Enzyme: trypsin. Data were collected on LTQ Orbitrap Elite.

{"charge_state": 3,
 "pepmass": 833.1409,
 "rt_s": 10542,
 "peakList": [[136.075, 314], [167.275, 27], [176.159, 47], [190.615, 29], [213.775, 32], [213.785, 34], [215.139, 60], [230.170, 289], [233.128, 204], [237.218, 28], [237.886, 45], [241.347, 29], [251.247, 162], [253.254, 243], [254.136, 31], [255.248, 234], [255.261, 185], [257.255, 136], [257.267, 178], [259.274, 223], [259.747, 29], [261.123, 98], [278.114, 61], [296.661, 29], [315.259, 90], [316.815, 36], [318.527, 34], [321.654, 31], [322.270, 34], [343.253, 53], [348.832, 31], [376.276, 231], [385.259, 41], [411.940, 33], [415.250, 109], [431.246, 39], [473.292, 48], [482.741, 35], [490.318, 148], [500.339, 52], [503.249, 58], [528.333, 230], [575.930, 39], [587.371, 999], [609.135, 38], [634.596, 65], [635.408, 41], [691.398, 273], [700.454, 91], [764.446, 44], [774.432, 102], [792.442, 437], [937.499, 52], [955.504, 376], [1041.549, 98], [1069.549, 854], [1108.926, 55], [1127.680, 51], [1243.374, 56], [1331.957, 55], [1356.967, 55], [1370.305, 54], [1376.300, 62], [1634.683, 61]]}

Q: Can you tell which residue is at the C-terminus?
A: Lysine, K.

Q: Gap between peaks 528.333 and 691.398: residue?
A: It works out to 163.065, which fits tyrosine (Y) (residue mass 163.063).

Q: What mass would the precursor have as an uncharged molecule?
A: 2496.401 Da, which is the difference m/z − 1.00728 multiplied by 3.

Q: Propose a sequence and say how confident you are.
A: (+229.16)-GQLYTYNPYIEIIIPNK(+229.16) (prob. 0.99)

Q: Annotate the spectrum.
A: 136.08 = immonium Y | 230.17 = intact tag | 233.13 = int. PY-CO | 261.12 = int. PY | 278.11 = int. YN | 376.28 = y1 | 415.25 = b2 | 473.29 = y2-NH3 | 490.32 = y2 | 500.34 = a3 | 503.25 = int. PYIE | 528.33 = b3 | 587.37 = y3 | 691.40 = b4 | 700.45 = y4 | 764.45 = a5 | 774.43 = b5-H2O | 792.44 = b5 | 937.50 = b6-H2O | 955.50 = b6 | 1041.55 = a7 | 1069.55 = b7

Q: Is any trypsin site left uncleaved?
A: There are none.